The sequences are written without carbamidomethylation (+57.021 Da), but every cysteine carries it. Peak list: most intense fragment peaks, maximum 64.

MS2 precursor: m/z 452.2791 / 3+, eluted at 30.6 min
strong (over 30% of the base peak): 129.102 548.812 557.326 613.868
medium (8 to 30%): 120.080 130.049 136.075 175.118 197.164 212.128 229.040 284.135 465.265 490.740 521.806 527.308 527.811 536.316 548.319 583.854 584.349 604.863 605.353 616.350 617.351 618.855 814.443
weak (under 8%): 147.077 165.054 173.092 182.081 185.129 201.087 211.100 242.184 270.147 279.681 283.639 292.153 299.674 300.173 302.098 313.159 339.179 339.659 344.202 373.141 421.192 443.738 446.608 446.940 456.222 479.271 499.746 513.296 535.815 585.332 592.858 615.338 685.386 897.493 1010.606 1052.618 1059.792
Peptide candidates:
* KIALLEEARRR - 0.99
Modifications: none; Formula: C58H107N21O16; Mass error: -3.7 ppm; Matched intensity: 46%; Bonds covered: 7 of 10; Source protein: Ezrin (EZR, P15311); Residues: 427-437; Organism: Homo sapiens
Fragment assignments: y9²⁺ (557.326) | y10²⁺ (613.868) | y9-NH3²⁺ (548.812) | y10-NH3²⁺ (605.353) | y1 (175.118) | y9-H2O²⁺ (548.319) | y8²⁺ (521.806) | y10-H2O²⁺ (604.863) | y7²⁺ (465.265) | int EA (201.087) | p-NH3³⁺ 13C (446.940) | y5²⁺ (344.202) | y4²⁺ (279.681) | p-NH3³⁺ (446.608) | int EA-CO (173.092) | int IA (185.129) | y8-NH3²⁺ (513.296) | b2 (242.184)

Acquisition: Sample origin: Homo sapiens. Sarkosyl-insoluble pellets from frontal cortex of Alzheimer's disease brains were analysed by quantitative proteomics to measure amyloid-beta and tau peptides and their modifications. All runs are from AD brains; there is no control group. Sample conditions: material: frontal cortex; clinical group: Alzheimer's disease. Proteolysis was carried out with Lys-N. The spectra come from Orbitrap Eclipse, and fragmentation was by HCD.